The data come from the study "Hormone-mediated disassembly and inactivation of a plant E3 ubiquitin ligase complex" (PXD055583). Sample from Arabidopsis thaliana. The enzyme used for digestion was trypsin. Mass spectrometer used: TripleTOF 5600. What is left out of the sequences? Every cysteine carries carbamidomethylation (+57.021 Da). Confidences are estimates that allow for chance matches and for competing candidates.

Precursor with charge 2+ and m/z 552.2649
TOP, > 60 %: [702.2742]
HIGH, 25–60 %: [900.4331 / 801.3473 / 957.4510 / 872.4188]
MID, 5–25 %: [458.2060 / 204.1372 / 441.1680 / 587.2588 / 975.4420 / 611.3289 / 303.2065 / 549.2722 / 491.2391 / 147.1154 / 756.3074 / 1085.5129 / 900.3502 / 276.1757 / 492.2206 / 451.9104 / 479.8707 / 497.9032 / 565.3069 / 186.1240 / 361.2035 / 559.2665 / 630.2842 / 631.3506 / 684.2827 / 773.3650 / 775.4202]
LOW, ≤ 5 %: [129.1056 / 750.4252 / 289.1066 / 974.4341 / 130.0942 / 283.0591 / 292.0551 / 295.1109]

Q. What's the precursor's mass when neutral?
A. From (m/z − 1.00728) × 2 we get 1102.515 Da.

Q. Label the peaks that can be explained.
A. y(1)-H2O at 129.1056, y(1) at 147.1154, y(2) at 204.1372, y(3) at 303.2065, b(4) at 458.2060, b(6) at 702.2742, b(7) at 801.3473, y(8)-H2O at 872.4188

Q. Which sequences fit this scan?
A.
  RGEDEDVVGK - 90%

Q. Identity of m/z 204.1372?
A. m/z 204.1372 is due to y(2), that is, the last 2 residues (GK), charge 1+.

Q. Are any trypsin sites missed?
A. 1, namely after R1.

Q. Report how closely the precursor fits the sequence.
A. Taking 552.2700 as the calculated m/z, the error equals -9.3 ppm.

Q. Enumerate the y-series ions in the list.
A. y1, y2 and y3.